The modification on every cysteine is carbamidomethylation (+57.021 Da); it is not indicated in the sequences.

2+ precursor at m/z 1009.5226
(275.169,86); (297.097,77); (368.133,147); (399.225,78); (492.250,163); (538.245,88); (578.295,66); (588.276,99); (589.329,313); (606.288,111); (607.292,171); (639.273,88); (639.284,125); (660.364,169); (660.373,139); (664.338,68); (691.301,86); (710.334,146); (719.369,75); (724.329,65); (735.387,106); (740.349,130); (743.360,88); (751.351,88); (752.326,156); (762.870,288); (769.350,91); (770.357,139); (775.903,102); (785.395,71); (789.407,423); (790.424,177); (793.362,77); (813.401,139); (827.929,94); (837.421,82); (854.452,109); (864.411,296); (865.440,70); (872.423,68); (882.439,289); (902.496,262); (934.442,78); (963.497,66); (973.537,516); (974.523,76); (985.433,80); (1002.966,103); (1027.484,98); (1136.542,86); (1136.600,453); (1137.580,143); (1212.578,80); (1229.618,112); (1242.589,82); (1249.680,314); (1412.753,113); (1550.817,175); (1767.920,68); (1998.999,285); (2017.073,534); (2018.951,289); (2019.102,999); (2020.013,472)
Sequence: YSLQNYLYAIEASNIAGK
Confidence: 99%
Mods: none
Theoretical neutral mass: 2017.0157 Da
Precursor mass error: +7.4 ppm
Intensity explained: 41%
Bonds covered: 12 of 17
Order taken from the database: Y1-S2, S13-I15, A16-K18
Ions assigned:
m/z 973.537: y10
m/z 1136.600: y11
m/z 789.407: y8
m/z 1249.680: y12
m/z 589.329: y6
m/z 864.411: b7-H2O
m/z 882.439: b7
m/z 902.496: y9
m/z 660.364: y7
m/z 492.250: b4
m/z 752.326: b6-NH3
m/z 1412.753: y13
m/z 1229.618: b10
m/z 606.288: b5
m/z 588.276: b5-H2O
m/z 1027.484: b8-H2O
m/z 827.929: y15(2+)
m/z 769.350: b6
m/z 751.351: b6-H2O
m/z 275.169: y3
m/z 1212.578: b10-NH3
m/z 1767.920: y16
m/z 578.295: a5

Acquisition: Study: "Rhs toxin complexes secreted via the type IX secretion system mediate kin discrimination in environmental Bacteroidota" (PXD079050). Taxonomy: Chryseobacterium nematophagum. Experimental condition: material: culture supernatant (secreted proteins); genotype: wild type; time: overnight culture; extract: TCA precipitation. Digestion protease: trypsin. The experiment used timsTOF HT as its mass spectrometer.